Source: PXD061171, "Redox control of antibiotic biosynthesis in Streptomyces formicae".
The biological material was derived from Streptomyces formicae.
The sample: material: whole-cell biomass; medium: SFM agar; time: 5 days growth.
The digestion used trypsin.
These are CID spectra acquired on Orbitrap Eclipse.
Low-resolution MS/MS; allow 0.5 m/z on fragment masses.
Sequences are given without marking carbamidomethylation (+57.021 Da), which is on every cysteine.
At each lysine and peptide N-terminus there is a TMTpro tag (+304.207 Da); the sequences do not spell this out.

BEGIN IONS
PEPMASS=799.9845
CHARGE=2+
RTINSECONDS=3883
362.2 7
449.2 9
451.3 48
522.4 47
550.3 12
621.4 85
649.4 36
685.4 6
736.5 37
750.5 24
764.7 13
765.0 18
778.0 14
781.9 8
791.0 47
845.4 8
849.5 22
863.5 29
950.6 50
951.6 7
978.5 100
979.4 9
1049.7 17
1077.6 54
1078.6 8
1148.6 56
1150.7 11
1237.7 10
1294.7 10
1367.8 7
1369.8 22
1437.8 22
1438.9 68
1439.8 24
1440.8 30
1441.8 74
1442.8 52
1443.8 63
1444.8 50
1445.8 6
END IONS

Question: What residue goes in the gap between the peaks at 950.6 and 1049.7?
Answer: The two peaks differ by 99.1; this matches valine (V), residue mass 99.1.

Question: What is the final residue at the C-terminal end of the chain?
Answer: Residue: lysine (K).

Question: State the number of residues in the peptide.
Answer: It contains 10 residues.

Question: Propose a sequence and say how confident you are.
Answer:
#1 GSTVTLDVAK (99%)

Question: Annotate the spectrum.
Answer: 451.3 -> y1, 621.4 -> y3, 736.5 -> y4, 849.5 -> y5, 950.6 -> y6, 1049.7 -> y7, 1150.7 -> y8, 1237.7 -> y9, 362.2 -> b1, 449.2 -> b2, 550.3 -> b3, 649.4 -> b4, 750.5 -> b5, 863.5 -> b6, 978.5 -> b7, 1077.6 -> b8, 1148.6 -> b9, 845.4 -> b6-H2O, 522.4 -> y2 or a3, 791.0 -> prec-H2O++, 951.6 -> y6 iso1, 979.4 -> b7 iso1, 1078.6 -> b8 iso1

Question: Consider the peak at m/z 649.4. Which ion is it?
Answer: m/z 649.4: b4, the first 4 residues (GSTV), charge 1+.